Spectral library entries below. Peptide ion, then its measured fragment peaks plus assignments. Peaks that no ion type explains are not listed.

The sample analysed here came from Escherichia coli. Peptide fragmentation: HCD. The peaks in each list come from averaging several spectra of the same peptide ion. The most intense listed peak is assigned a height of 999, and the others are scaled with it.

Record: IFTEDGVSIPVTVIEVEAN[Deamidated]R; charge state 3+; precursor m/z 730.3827
169.1336	471	internal PV-CO
175.1191	384	y1
185.1649	180	internal VI-CO
197.1286	402	internal PV
213.1601	116	internal VI
215.1392	177	internal IE-CO
233.1650	284	a2
243.1337	164	internal IE
261.1599	202	b2
290.1463	115	y2
361.1830	221	y3
490.2289	239	y4
589.2991	503	y5
700.3302	113	y6-H2O
718.3405	774	y6
744.3517	102	b7-H2O
762.3661	106	b7
831.4196	999	y7
930.4935	304	y8
944.4731	302	b9-H2O
962.4824	155	b9
1031.5414	605	y9
1130.6102	114	y10
1227.6630	472	y11
Confidence: very high

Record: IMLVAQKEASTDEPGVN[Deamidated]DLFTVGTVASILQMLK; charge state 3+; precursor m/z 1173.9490
245.1360	236	b2
358.2180	198	b3
391.2408	126	y3
519.3003	171	y4
632.3850	192	y5
832.5071	251	y7
903.5417	427	y8
913.5229	111	b8
984.5612	225	b9
1002.6125	168	y9
1052.5898	155	y20++
1103.6597	184	y10
1142.6740	87	y11-H2O
1160.6807	999	y11
1259.7521	276	y12
1287.6733	149	b12
1360.7994	381	y13
1398.7089	89	b13-H2O
1399.7123	105	b13-H2O isotope
1416.7147	437	b13
1417.7163	439	b13 isotope
1507.8683	270	y14
1508.8672	305	y14 isotope
1669.8560	87	b16
1670.8688	118	b16 isotope
1851.0261	98	y17
Confidence: very high

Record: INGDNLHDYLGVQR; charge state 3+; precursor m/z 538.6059
175.1189	281	y1
200.1391	121	a2
211.1079	153	b2-NH3
253.0928	155	internal HD
303.1772	159	y2
401.1412	137	internal NGDN
459.2676	598	y4
494.2540	509	y8++
550.7988	87	y9++
572.3510	288	y5
607.8176	162	y10++
665.3266	260	y11++
685.3250	94	y12-NH3++
693.8416	384	y12++
735.4154	617	y6
742.3492	551	y13-NH3++
750.8630	614	y13++
850.4417	999	y7
987.5009	862	y8
1100.5851	110	y9
Confidence: very high

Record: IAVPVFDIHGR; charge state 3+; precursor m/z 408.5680
86.0970	999	immonium L/I
110.0717	175	immonium H
120.0810	202	immonium F
157.1335	301	a2
175.1188	146	y1
185.1284	539	b2
232.1404	107	y2
369.1990	105	y3
459.2241	81	internal PVFD
470.7530	52	y8++
482.2834	182	y4
597.3102	147	y5
744.3784	502	y6
843.4477	145	y7
940.4993	45	y8
Confidence: very high

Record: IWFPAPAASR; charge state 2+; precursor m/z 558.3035
86.0969	576	immonium L/I
120.0809	398	immonium F
159.0916	107	immonium W
175.1188	104	y1
217.1334	39	internal FP-CO
245.1282	55	internal FP
272.1753	419	a2
300.1702	641	b2
316.1647	45	y3-NH3
484.2511	46	y5-NH3
501.2774	224	y5
572.3142	97	y6
669.3670	999	y7
816.4354	407	y8
Confidence: very high

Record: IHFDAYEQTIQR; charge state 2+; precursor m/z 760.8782
101.0713	51	immonium Q
110.0717	264	immonium H
136.0758	201	immonium Y
175.1194	156	y1
223.1559	195	a2
251.1504	999	b2
257.1409	49	internal HF-CO
285.1352	102	internal HF
398.2186	253	b3
400.1614	52	internal HFD
513.2458	71	b4
584.2856	64	b5
645.3711	79	y5
704.3358	476	y11++
751.8693	89	prec-H2O++
752.3677	279	prec-NH3++
774.4131	100	y6
937.4724	162	y7
1008.5115	223	y8
1123.5372	391	y9
1270.6071	884	y10
Confidence: very high